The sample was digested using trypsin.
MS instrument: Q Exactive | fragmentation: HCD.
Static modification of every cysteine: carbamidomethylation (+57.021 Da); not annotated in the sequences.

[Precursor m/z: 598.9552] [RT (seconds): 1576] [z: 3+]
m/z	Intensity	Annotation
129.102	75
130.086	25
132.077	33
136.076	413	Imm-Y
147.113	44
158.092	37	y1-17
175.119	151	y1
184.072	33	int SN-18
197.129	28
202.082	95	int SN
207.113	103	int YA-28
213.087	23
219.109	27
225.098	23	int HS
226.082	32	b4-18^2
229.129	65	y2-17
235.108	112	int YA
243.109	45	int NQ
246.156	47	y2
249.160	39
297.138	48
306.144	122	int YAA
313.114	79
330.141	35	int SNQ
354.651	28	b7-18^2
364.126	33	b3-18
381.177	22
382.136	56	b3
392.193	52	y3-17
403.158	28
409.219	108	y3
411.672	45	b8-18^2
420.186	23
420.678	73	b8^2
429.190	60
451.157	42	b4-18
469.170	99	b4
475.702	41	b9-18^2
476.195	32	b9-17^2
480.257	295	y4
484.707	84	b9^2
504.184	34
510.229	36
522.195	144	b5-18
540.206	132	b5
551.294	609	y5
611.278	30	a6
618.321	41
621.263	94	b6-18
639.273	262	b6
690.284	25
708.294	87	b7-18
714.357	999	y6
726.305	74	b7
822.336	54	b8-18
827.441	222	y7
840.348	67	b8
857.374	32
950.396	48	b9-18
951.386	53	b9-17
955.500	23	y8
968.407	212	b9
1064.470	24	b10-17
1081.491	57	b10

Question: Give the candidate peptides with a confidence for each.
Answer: EDHSAVSNQLYAAYAR
Est. probability: 99%